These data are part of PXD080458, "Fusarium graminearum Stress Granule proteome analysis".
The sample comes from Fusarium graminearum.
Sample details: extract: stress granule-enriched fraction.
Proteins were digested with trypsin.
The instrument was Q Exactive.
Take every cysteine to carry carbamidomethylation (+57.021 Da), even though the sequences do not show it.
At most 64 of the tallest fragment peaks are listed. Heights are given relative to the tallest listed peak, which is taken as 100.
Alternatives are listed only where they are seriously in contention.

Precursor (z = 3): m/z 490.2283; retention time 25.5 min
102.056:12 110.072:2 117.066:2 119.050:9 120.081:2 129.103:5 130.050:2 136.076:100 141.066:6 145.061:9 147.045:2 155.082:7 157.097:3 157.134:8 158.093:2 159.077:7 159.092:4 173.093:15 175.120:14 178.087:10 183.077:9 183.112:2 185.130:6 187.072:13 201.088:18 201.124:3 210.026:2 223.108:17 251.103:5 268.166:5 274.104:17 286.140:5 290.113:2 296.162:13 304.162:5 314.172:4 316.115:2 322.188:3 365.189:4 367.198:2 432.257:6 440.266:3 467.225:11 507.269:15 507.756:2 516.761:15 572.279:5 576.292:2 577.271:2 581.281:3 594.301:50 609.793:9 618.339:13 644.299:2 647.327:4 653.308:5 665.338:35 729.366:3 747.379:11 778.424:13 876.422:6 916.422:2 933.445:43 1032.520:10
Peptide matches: {"YSGEVGEEWKER": "very high"}
Monoisotopic mass: 1467.6630 Da | Precursor mass error: +0.0 ppm | Intensity explained: 59% | Cleavages seen: 11 of 11 | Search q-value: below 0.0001
Ion assignments:
102.06  imm E
117.07  int(SG-CO)
129.10  int(VG-CO)
136.08  imm Y
145.06  int(SG)
157.10  int(VG)
158.09  y1-NH3
159.08  int(GE-CO)
159.09  imm W
175.12  y1
187.07  int(GE)
223.11  a2
251.10  b2
274.10  int(SGE)
286.14  int(GEV)
290.11  b3-H2O
304.16  y2
316.12  int(GEE)
365.19  y5-H2O²⁺
432.26  y3
467.23  y7²⁺
507.76  y8-H2O²⁺
516.76  y8²⁺
572.28  y9-H2O²⁺
581.28  y9²⁺
609.79  y10²⁺
618.34  y4
644.30  y11-H2O²⁺
653.31  y11²⁺
729.37  y5-H2O
747.38  y5
876.42  y6
916.42  y7-NH3
933.45  y7
1032.52  y8